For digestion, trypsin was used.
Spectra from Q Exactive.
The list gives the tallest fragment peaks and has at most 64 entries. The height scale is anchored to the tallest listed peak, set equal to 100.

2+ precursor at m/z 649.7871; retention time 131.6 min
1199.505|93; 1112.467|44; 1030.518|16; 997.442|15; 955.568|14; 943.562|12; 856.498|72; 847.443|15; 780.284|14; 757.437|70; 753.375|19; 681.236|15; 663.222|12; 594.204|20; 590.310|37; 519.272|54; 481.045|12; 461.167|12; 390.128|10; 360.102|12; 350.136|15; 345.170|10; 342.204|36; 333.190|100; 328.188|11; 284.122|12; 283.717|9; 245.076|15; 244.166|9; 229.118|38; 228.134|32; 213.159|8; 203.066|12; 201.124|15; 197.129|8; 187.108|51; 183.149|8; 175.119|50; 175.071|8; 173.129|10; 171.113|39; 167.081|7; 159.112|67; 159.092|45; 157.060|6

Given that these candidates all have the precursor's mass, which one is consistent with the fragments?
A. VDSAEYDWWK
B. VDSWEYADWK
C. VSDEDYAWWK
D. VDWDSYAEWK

VSDEDYAWWK, labeled C. Matched b and y ions by option: 4 for A, 3 for B, 8 for C and 2 for D.

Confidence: almost certain, 99%
Peak labels:
| m/z | ion |
|---|---|
| 159.092 | immonium W |
| 159.112 | a2 |
| 175.071 | internal-SD-CO |
| 187.108 | b2 |
| 203.066 | internal-SD |
| 245.076 | internal-DE |
| 284.122 | b3-H2O |
| 333.190 | y2 |
| 350.136 | internal-DYA |
| 360.102 | internal-DED |
| 519.272 | y3 |
| 590.310 | y4 |
| 753.375 | y5 |
| 997.442 | y7 |
| 1112.467 | y8 |
| 1199.505 | y9 |